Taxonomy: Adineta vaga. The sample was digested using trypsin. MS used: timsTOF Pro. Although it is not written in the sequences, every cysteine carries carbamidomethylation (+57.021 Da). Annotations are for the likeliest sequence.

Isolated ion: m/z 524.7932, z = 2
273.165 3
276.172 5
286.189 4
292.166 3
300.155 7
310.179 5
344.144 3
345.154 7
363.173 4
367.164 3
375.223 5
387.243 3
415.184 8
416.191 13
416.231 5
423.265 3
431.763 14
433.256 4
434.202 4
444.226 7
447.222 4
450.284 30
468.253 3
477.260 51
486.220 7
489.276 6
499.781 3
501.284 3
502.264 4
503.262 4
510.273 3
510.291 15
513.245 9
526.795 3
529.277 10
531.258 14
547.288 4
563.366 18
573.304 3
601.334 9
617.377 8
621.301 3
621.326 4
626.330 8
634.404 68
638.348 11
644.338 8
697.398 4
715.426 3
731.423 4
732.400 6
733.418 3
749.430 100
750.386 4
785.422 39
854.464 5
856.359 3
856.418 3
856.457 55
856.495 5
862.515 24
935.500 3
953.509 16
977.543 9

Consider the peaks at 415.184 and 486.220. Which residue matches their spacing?
The separation is 71.036, consistent with alanine (A) at residue mass 71.037.

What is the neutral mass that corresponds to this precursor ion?
1047.572 Da, calculated as (m/z − 1.00728) × 2.

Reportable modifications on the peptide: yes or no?
Nope.

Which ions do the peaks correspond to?
450.284 y3+ +FKR, 563.366 y4+ +I, 634.404 y5+ +A, 749.430 y6+ +D, 375.223 y6++, 862.515 y7+ +I, 431.763 y7++, 977.543 y8+ +D, 489.276 y8++, 300.155 b3+ +ADI, 415.184 b4+ +D, 486.220 b5+ +A, 286.189 y2-NH3+, 433.256 y3-NH3+, 617.377 y5-NH3+, 731.423 y6-H2O+, 732.400 y6-NH3+, 856.457 b8-H2O+, 276.172 int(FK), 344.144 int(DID), 447.222 int(DAIF)

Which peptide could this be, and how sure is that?
- ADIDAIFKR | firm

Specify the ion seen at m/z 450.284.
m/z 450.284 is due to y3+, that is, the last 3 residues (FKR), charge 1+.

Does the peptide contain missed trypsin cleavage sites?
1 left uncut: after K8.